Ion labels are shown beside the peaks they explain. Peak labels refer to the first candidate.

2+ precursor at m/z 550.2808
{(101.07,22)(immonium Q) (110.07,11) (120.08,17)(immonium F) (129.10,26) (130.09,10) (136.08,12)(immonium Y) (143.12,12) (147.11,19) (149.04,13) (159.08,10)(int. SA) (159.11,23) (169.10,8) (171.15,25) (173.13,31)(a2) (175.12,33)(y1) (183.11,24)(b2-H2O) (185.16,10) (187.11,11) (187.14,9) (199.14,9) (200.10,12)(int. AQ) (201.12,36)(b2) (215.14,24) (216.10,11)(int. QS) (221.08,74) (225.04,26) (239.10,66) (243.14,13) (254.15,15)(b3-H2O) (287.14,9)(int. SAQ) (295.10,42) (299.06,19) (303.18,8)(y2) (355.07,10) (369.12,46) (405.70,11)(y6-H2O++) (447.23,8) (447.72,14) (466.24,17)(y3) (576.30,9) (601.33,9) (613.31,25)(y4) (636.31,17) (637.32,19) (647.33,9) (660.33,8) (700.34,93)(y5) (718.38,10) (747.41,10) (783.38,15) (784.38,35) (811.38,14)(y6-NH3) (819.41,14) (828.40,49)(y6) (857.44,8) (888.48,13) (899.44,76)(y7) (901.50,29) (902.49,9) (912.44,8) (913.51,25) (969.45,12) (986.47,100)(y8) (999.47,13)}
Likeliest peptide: ISAQSFYQR
Certainty: very strong
Next best: none close
Molecular formula: C49H74N14O15 | Monoisotopic mass: 1098.5458 Da | Error: +1.1 ppm | Explained intensity: 44% | Bond coverage: 8 of 8 | Protein match: Type II secretion system protein H (epsH, P45774) | Protein positions: 40-48 | Precursor neutral mass: 1098.547 Da

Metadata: Organism of origin: Vibrio cholerae O1 biovar El Tor str. N16961. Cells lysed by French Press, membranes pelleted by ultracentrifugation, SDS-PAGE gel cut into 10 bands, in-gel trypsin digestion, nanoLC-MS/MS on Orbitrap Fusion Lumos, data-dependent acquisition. The sample: strain: N16961; material: membrane fraction; fraction: gel band 10. Protein cleavage by trypsin. Which instrument? Orbitrap Fusion Lumos.